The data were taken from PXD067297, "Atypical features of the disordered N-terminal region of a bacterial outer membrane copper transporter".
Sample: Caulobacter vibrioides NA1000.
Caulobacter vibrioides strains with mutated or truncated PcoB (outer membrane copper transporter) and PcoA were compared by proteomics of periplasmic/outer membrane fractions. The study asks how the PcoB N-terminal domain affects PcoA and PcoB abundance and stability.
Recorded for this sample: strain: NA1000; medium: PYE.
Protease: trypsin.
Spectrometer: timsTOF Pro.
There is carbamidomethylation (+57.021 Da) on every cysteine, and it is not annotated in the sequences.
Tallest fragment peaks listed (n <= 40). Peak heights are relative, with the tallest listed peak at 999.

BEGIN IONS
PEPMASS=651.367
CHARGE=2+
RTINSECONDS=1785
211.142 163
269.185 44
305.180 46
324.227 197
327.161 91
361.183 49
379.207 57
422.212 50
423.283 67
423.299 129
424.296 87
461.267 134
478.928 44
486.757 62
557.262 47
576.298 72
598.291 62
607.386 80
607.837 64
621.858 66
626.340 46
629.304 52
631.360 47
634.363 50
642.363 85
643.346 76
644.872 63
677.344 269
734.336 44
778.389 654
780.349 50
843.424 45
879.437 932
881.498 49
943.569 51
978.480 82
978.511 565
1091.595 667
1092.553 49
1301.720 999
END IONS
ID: PLLVTTTDGVGTK
Confidence: 99%
Modifications: none; Formula: C57H100N14O20; Share of listed intensity explained: 77%; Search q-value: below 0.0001; Precursor neutral mass: 1300.719 Da; Termini: one end was not made by the enzyme
Fragment annotation:
m/z 211.142: b_2+
m/z 305.180: y_3+
m/z 324.227: b_3+
m/z 423.299: b_4+
m/z 461.267: y_5+
m/z 576.298: y_6+
m/z 607.386: b_6-H2O+
m/z 642.363: prec-H2O++
m/z 677.344: y_7+
m/z 778.389: y_8+
m/z 879.437: y_9+
m/z 978.511: y_10+
m/z 1091.595: y_11+
m/z 1301.720: prec+